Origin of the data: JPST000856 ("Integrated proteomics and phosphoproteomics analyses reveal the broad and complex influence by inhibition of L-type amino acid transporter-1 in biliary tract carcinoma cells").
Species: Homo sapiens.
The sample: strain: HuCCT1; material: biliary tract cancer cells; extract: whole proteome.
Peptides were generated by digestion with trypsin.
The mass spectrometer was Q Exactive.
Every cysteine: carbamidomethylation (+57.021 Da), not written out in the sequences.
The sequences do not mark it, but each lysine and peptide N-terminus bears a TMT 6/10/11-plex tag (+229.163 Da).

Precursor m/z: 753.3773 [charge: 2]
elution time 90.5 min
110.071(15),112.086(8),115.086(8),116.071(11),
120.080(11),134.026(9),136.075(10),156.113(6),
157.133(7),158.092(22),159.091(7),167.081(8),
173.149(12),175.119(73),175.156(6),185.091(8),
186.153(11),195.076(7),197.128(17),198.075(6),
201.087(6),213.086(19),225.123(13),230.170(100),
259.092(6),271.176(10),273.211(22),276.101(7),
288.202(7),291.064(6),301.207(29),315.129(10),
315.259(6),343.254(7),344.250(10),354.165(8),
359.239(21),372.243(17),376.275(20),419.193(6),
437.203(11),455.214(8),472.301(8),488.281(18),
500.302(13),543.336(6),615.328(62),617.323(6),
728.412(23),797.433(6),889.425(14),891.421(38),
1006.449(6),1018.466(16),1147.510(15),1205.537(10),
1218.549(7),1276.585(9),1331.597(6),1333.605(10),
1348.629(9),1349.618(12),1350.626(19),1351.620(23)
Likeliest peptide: none found
Neutral mass: 1504.740 Da